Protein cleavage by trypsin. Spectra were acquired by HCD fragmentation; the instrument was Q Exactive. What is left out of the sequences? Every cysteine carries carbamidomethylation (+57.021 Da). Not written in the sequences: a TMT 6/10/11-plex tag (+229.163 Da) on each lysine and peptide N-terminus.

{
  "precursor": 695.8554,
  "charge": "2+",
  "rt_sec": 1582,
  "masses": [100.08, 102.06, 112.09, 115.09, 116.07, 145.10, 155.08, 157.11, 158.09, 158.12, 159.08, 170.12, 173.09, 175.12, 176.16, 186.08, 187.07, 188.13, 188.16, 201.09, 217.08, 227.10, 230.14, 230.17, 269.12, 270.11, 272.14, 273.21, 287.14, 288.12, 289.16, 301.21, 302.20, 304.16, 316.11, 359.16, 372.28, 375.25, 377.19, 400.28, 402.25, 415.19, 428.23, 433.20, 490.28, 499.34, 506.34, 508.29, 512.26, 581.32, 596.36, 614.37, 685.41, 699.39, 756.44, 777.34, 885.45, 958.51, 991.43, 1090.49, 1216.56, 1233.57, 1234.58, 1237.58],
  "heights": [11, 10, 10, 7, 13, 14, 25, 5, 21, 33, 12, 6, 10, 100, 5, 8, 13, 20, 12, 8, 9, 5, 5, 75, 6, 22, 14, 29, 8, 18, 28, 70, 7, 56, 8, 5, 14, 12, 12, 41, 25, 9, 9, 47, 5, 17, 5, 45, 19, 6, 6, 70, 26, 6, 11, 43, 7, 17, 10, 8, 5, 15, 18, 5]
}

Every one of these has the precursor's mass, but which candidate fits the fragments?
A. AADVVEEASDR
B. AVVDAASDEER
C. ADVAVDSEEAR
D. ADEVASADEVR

Candidate B: AVVDAASDEER. The counts of b and y ions that match are 4 for A, 13 for B, 4 for C and 3 for D.

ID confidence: 0.99
Fragment annotation: immonium E = 102.06, immonium R-NH3 = 112.09, y1-H2O = 157.11, y1-NH3 = 158.09, AS internal = 159.08, y1 = 175.12, DA internal = 187.07, whole tag = 230.17, a1 = 273.21, y2-NH3 = 287.14, b1 = 301.21, y2 = 304.16, a2 = 372.28, b2 = 400.28, y3-H2O = 415.19, y3 = 433.20, b3 = 499.34, b4-H2O = 596.36, b4 = 614.37, b5 = 685.41, b6 = 756.44, y7 = 777.34, b8 = 958.51, y9 = 991.43, y10 = 1090.49